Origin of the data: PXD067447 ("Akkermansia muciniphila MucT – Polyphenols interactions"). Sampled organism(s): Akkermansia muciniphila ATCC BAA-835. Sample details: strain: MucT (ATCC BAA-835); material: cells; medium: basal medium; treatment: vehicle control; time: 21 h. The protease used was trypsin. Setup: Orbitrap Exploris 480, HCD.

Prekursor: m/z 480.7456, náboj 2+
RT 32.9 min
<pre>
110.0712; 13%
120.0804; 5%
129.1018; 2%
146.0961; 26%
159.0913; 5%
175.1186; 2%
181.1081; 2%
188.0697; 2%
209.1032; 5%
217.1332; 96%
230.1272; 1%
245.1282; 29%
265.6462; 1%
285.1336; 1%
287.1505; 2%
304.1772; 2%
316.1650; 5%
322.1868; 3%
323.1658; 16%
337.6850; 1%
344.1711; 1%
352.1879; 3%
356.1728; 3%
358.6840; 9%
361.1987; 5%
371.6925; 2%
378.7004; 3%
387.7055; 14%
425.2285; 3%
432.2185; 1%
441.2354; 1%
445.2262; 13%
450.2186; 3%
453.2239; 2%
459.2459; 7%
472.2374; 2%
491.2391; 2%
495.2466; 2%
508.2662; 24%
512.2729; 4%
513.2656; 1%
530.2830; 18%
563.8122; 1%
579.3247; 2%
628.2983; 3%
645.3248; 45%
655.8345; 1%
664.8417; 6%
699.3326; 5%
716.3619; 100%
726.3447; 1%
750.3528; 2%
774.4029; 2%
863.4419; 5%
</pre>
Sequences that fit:
1. [+26.0157]-AFAHFRW	0.85
Modifications: an acetaldehyde adduct on the N-terminus
Precursor mass error: +0.0 ppm
Intensity explained: 76%
Bonds covered: 6 of 6
Protein's organism: Akkermansia muciniphila
Stretches of unproven order: none
Fragment annotation: {"361.20": "y2", "508.27": "y3", "645.32": "y4", "323.17": "y4++", "716.36": "y5", "358.68": "y5++", "432.22": "y6++", "245.13": "b2", "316.17": "b3", "453.22": "b4", "378.70": "b6++", "344.17": "y2-NH3", "491.24": "y3-NH3", "628.30": "y4-NH3", "699.33": "y5-NH3", "217.13": "a2", "425.23": "a4", "181.11": "AH-CO internal", "209.10": "AH internal", "285.13": "HF internal", "304.18": "FR internal", "356.17": "FAH internal", "441.24": "HFR internal", "512.27": "AHFR internal", "110.07": "immonium H", "120.08": "immonium F", "159.09": "immonium W"}